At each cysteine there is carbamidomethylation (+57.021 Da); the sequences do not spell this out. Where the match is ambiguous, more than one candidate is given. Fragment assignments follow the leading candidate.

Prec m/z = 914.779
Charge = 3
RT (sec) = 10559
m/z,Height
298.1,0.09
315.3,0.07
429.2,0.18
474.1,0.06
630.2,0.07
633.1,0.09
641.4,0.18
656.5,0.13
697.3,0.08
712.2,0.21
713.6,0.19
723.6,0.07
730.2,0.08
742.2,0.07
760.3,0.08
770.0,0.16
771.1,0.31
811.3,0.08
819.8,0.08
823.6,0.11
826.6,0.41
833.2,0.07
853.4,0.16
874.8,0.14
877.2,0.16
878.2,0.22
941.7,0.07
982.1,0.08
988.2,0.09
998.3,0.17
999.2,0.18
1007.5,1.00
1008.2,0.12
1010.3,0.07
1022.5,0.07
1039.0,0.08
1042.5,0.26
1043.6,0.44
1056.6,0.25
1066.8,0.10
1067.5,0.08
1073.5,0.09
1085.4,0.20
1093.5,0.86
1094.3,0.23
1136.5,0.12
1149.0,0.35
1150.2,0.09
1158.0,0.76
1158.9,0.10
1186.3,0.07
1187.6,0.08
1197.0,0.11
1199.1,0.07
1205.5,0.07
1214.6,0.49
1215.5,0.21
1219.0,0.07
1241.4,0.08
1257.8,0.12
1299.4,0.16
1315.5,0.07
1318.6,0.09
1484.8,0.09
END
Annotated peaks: y6 633.1, y12 2+ 656.5, y13 2+ 713.6, y14 2+ 770.0, y15 2+ 826.6, y16 2+ 877.2, y17 2+ 941.7, y18 2+ 1007.5, y19 2+ 1042.5, y20 2+ 1093.5, y21 2+ 1158.0, b4 429.2, b7 730.2, b23 2+ 1241.4, b3-H2O 298.1, b6-H2O 641.4, b7-H2O 712.2, b10-H2O 1073.5
Peptide call: (+42.01)-GSELETAMETLINVFHAHSGKEGDK [near certain]
PTMs: acetylation on the N-terminus | Formula: C117H184N32O42S | Protein: Protein S100-A1 (S100A1, P02639) | Location: 2-26 | Measured neutral mass: 2741.315 Da | Residues whose order the peaks leave open: G1-L4, V14-S19, G20-G23, D24-K25

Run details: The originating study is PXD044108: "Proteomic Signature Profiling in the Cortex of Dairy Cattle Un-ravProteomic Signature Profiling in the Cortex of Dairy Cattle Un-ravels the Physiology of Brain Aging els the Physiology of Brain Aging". The sample was prepared from Bos taurus. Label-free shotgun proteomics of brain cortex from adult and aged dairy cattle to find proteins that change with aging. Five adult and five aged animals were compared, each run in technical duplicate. Conditions of this sample: material: brain cortex; health: healthy; treatment: aged (16-24 years). Enzyme used for proteolysis: trypsin. Measured on LTQ Orbitrap (CID). Expect fragment mass errors of up to 0.5 m/z.